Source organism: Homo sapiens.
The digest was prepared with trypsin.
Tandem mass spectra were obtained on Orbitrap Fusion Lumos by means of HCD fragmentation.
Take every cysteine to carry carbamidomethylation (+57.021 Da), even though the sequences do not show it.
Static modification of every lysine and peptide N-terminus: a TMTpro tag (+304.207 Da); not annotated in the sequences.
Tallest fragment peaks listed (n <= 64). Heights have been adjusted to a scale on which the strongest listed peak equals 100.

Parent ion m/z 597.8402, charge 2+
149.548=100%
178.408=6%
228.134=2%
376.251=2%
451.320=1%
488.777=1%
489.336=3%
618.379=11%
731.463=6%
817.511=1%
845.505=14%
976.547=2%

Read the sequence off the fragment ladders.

The precursor has m/z 597.8402 and charge 2+, which gives a neutral mass of 1193.666 Da.

b ions in order from the N-terminus, measured from a proton (1.007):
b1 376.251: +375.244 = A with the terminal +304.21
b2 489.336: +113.085 = L/I
b3 618.379: +129.043 = E
b4 731.463: +113.084 = L/I
b5 845.505: +114.042 = N
b6 976.547: +131.042 = M
Last b ion to whole peptide (MH+, less water): 200.12 = possibly L/I + S, or T + V

Combined: ALELNM<200.12>. These steps give only the mass of each gap. Mass does not tell L from I, so L stands for either.

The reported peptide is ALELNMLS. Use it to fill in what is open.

- LS: calculated 200.116, observed 200.12
Total: 1193.665 Da calculated, 1193.666 Da from the precursor.

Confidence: 99%
Annotated peaks: 376.25 [b1], 489.34 [b2], 618.38 [b3], 731.46 [b4], 817.51 [a5], 845.51 [b5], 976.55 [b6]